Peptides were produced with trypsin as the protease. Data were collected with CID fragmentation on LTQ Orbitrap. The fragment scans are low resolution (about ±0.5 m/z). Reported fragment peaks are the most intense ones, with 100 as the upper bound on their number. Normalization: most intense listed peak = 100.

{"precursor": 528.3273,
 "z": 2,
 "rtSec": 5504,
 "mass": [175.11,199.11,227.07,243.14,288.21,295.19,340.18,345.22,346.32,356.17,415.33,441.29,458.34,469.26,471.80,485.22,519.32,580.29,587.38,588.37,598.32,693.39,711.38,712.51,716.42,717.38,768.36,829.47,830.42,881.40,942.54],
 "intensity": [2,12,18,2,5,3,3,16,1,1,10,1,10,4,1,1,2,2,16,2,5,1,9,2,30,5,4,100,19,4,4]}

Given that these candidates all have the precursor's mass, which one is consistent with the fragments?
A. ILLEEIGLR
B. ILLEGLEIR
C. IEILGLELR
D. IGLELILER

A, namely ILLEEIGLR.

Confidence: 99%
Annotated peaks: 175.11 (y1), 199.11 (a2), 227.07 (b2), 288.21 (y2), 340.18 (b3), 345.22 (y3), 415.33 (y7++), 458.34 (y4), 469.26 (b4), 519.32 (precursor-H2O++), 580.29 (b5-H2O), 587.38 (y5), 588.37 (y5 iso1), 598.32 (b5), 693.39 (b6-H2O), 711.38 (b6), 712.51 (b6 iso1), 716.42 (y6), 717.38 (y6 iso1), 768.36 (b7), 829.47 (y7), 830.42 (y7 iso1), 881.40 (b8), 942.54 (y8)